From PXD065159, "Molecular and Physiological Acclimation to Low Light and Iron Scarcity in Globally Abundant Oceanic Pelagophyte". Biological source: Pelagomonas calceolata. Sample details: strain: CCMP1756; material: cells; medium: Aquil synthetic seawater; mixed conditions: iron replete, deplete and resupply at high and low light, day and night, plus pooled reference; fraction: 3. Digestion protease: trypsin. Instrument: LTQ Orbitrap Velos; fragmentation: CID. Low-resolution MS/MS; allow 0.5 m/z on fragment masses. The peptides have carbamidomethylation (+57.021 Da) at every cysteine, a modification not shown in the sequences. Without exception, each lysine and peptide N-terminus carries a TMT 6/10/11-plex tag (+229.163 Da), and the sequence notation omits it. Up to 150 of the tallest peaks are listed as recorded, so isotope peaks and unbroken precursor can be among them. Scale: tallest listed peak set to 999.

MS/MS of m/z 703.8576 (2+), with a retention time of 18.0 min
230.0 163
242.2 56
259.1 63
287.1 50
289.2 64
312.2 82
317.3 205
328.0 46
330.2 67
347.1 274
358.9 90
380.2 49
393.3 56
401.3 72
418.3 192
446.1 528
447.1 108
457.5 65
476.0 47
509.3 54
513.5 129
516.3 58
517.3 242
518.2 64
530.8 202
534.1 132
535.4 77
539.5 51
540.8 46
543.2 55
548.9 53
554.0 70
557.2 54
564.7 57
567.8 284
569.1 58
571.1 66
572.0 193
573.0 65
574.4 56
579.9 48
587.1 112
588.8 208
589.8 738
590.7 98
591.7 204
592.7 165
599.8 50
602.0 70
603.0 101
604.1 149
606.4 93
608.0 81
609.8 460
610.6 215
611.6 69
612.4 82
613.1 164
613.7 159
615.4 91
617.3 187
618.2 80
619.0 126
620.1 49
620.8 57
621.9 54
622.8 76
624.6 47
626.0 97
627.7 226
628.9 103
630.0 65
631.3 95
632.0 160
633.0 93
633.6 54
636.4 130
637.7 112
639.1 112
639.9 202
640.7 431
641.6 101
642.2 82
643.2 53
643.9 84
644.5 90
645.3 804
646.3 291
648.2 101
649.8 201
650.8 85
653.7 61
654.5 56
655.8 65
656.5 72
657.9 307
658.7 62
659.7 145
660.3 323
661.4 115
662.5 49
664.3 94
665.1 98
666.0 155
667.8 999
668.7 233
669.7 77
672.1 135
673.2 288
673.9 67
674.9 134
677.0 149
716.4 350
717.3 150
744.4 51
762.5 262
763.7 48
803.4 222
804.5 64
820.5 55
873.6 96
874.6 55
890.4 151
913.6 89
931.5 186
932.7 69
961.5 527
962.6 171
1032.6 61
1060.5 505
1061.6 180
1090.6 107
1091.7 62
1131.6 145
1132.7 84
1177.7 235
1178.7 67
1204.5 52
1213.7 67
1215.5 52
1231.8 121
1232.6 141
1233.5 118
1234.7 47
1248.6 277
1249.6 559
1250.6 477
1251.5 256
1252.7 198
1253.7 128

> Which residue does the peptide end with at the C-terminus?
R (arginine).

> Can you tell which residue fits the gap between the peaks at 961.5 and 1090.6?
The residue matching the gap of 129.1 is glutamate (E), residue mass 129.0.

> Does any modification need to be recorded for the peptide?
Nope.

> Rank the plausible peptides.
1. SEAQASQEATR (firm)

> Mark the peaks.
347.1 (y3 +ATR) | 762.5 (y7) | 890.4 (y8 +Q) | 961.5 (y9 +A) | 1090.6 (y10 +E) | 317.3 (b1 +S) | 446.1 (b2 +E) | 517.3 (b3 +A) | 645.3 (b4 +Q) | 716.4 (b5 +A) | 803.4 (b6 +S) | 931.5 (b7 +Q) | 1060.5 (b8 +E) | 1131.6 (b9 +A) | 1232.6 (b10 +T) | 259.1 (y2-NH3) | 330.2 (y3-NH3) | 744.4 (y7-H2O) | 1215.5 (b10-NH3) | 289.2 (a1) | 418.3 (a2) | 617.3 (a4) | 1204.5 (a10) | 447.1 (b2 isotope) | 518.2 (b3 isotope) | 646.3 (b4 isotope) | 717.3 (b5 isotope) | 763.7 (y7 isotope) | 804.5 (b6 isotope) | 932.7 (b7 isotope) | 962.6 (y9 isotope) | 1061.6 (b8 isotope) | 1091.7 (y10 isotope) | 1132.7 (b9 isotope) | 1233.5 (b10 isotope)

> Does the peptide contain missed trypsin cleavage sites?
It has none.

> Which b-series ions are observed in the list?
b1, b2, b3, b4, b5, b6, b7, b8, b9 and b10.

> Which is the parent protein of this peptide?
Uncharacterized protein (PECAL_5P19740, A0A8J2X3G0), residues 228 to 238 (shared; other genes: 1).